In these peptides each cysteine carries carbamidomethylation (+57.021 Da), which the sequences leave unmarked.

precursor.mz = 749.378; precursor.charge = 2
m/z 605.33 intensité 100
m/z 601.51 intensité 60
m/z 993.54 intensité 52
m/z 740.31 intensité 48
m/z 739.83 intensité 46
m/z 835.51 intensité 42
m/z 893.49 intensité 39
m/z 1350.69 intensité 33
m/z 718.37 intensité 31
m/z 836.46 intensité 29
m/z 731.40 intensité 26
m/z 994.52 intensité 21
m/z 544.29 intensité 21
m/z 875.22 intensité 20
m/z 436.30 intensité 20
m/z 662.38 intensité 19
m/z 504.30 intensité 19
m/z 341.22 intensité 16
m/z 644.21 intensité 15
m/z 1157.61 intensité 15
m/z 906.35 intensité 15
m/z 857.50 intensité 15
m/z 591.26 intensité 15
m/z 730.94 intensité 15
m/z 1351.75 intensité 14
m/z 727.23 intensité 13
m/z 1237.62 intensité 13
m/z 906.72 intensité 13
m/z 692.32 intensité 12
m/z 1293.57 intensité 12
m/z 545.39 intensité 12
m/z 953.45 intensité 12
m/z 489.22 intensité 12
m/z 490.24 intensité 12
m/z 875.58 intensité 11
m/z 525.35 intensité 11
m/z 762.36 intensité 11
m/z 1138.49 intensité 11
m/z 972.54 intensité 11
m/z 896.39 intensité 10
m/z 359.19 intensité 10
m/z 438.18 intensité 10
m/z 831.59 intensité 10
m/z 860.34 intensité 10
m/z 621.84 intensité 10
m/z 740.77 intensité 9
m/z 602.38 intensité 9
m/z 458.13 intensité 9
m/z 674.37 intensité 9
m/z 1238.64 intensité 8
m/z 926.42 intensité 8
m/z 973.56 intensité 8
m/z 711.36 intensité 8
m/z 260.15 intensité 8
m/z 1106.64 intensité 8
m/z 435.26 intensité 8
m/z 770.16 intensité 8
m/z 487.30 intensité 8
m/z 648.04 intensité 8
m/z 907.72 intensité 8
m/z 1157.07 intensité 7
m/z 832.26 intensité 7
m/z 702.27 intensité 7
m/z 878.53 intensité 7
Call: GFDALSASFGGQVLK via the M+1 peak (fairly confident)
Formula: C68H105N17O21
Explained intensity: 46%
Cleavages seen: 10 of 14
Source protein: Non-specific serine/threonine protein kinase (AB1Y20_000775, A0AB34K5W0)
Residues: 454-468
Neutral mass: 1496.741 Da (M+1 peak)
Assigned peaks: {"260.15": "y2", "341.22": "y3-H2O", "359.19": "y3", "487.30": "y4", "504.30": "b5", "544.29": "y5", "591.26": "b6", "601.51": "y6", "602.38": "y6 isotope", "662.38": "b7", "731.40": "y7-NH3 or b8-H2O", "740.31": "parent-H2O 2+", "835.51": "y8", "836.46": "y8 isotope", "878.53": "b9-H2O", "896.39": "b9", "953.45": "b10", "993.54": "y10", "994.52": "y10 isotope", "1106.64": "y11", "1138.49": "b12", "1237.62": "b13", "1238.64": "b13 isotope", "1350.69": "b14", "1351.75": "b14 isotope"}

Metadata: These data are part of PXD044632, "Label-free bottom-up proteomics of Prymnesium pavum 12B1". In terms of species, the sample is from Prymnesium parvum. Sample details: strain: 12B1; material: lyophilized cell pellet; extract: tryptic peptides (urea/SDS lysate). The proteins underwent trypsin digestion. Spectra from Orbitrap Fusion, fragmentation method CID. The fragment scans are low resolution (about ±0.5 m/z).